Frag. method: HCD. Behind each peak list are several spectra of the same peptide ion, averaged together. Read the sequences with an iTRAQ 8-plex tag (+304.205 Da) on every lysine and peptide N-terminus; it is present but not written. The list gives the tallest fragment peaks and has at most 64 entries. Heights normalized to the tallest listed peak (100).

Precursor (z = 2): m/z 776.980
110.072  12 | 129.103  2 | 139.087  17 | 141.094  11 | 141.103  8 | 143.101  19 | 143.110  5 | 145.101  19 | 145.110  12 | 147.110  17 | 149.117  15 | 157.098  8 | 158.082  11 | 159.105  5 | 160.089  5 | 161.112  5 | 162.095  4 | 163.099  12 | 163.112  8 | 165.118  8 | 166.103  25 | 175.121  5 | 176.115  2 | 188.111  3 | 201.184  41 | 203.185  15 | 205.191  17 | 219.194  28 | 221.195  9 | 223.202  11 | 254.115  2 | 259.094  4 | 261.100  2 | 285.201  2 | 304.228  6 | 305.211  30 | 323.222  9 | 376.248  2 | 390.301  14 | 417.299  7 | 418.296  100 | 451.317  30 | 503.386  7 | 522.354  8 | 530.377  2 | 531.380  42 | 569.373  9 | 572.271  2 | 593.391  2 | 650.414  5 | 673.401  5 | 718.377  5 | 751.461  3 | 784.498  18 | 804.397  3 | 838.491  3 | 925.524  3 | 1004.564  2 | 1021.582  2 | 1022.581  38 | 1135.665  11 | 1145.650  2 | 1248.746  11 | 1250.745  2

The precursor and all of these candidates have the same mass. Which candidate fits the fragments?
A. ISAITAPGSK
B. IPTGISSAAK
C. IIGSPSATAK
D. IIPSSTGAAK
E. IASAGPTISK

IIPSSTGAAK, choice D. Count the b and y ions that match: 3 for A, 6 for B, 6 for C, 11 for D and 3 for E.

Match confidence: high, 99%
Peak identities: 305.211 = intact tag; 390.301 = a1; 418.296 = b1; 451.317 = y1; 503.386 = a2; 522.354 = y2; 531.380 = b2; 593.391 = y3; 650.414 = y4; 751.461 = y5; 838.491 = y6; 925.524 = y7; 1004.564 = y8-H2O; 1022.581 = y8; 1135.665 = y9